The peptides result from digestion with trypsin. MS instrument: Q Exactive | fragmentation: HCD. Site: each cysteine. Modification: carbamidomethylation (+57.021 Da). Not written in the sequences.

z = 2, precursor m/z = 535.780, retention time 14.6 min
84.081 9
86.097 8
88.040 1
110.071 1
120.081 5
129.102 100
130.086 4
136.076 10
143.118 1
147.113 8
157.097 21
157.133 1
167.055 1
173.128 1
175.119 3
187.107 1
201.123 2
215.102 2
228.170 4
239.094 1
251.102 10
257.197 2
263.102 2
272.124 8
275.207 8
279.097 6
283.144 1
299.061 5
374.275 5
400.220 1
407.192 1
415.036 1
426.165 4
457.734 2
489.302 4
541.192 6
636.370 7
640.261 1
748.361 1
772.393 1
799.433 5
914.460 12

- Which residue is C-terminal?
  K (lysine).

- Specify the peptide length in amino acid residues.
  Residues: 9.

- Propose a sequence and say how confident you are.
  GVDYFDVKK [0.99]

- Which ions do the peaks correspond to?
  147.11 is y1; 275.21 is y2; 374.28 is y3; 489.30 is y4; 636.37 is y5; 799.43 is y6; 400.22 is y6^2+; 914.46 is y7; 457.73 is y7^2+; 157.10 is b2; 272.12 is b3; 130.09 is y1-NH3; 257.20 is y2-H2O; 129.10 is a2; 187.11 is VD-CO internal; 215.10 is VD internal; 228.17 is VK internal; 251.10 is DY-CO internal; 263.10 is FD internal; 279.10 is DY internal; 426.17 is DYF internal; 541.19 is DYFD internal; 84.08 is Imm-K-NH3; 88.04 is Imm-D; 120.08 is Imm-F; 136.08 is Imm-Y

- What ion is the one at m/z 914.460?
  Identity of m/z 914.460: y7 - the last 7 residues (DYFDVKK), charge 1+.

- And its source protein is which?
  Peptidase T (pepT, B5Y9V8, Coprothermobacter proteolyticus), residues 181 to 189.

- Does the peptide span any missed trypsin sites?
  Number missed: 1, directly after K8.

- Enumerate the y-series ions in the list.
  y1, y2, y3, y4, y5, y6 and y7.